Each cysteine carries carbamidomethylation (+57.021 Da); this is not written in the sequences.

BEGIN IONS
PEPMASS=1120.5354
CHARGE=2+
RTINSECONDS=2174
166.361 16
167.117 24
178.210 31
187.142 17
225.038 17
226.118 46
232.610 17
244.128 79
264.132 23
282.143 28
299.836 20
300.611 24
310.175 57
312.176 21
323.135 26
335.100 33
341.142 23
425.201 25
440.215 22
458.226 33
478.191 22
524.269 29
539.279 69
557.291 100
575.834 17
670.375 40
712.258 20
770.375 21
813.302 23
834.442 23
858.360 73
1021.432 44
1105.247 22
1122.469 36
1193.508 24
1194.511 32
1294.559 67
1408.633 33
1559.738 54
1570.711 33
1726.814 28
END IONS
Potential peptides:
#1 VDDKVLYLTATYGNM[Dioxidation]VDYK [fairly confident]
Formula: C100H154N22O34S
Theoretical neutral mass: 2239.0719 Da
Precursor mass error: -7.0 ppm
Matched intensity: 57%
Bond coverage: 11 of 18
Protein: Pyrrolo-quinoline quinone repeat domain-containing protein (Fjoh_0237, A5FNF3)
Taxon: Flavobacterium johnsoniae
Ions assigned: 310.175 -> y2, 425.201 -> y3, 524.269 -> y4, 858.360 -> y7, 1021.432 -> y8, 1122.469 -> y9, 1193.508 -> y10, 1294.559 -> y11, 1570.711 -> y13, 458.226 -> b4, 557.291 -> b5, 670.375 -> b6, 440.215 -> b4-H2O, 539.279 -> b5-H2O, 244.128 -> DK internal, 335.100 -> GNM[Dioxidation] internal, 1194.511 -> y10 13C

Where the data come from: Organism: Flavobacterium johnsoniae UW101. Sample details: strain: UW101; material: soluble fraction; extract: SDS-PAGE gel bands, trypsin digest. Digestion enzyme: trypsin. Source instrument: Orbitrap Fusion Lumos.